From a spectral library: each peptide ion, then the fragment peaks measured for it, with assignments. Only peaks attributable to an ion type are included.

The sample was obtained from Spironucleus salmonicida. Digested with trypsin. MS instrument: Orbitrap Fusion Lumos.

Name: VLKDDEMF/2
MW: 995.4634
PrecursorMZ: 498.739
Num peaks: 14
120.080 999 imm(F)
166.086 903 y1
185.164 410 a2
213.159 53 b2
297.126 54 y2
359.155 73 internal KDD
360.102 300 internal DDE
488.196 336 internal KDDE
491.142 79 internal DDEM
571.310 69 b5
682.340 68 b6-18
700.344 344 b6
784.314 328 y6
897.397 237 y7
Confidence in the match: almost certain, 99%

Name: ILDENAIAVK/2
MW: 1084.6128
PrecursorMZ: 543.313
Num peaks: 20
129.102 26 y1-18
130.086 16 y1-17
147.112 25 y1
199.180 348 a2
227.174 79 b2
229.117 15 internal LD
245.076 14 internal DE
246.180 14 y2
299.169 13 internal NAI
317.217 139 y3
342.200 17 b3
359.118 70 internal DEN
430.155 214 internal DENA
430.301 68 y4
501.338 62 y5
615.380 100 y6
744.422 154 y7
842.428 20 y8-17
859.448 999 y8
972.532 379 y9
Confidence in the match: almost certain, 99%

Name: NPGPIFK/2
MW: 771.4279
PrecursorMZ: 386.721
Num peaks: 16
120.081 343 imm(F)
129.102 999 y1-18
130.086 424 y1-17
147.112 553 y1
195.076 278 b2-17
212.102 191 b2
252.661 142 y4^2+
268.164 129 internal GPI
276.169 63 y2-18
294.180 766 y2
329.698 906 y6^2+
407.264 126 y3
504.316 649 y4
561.338 977 y5
609.305 41 b6-17
658.388 536 y6
Confidence in the match: almost certain, 99%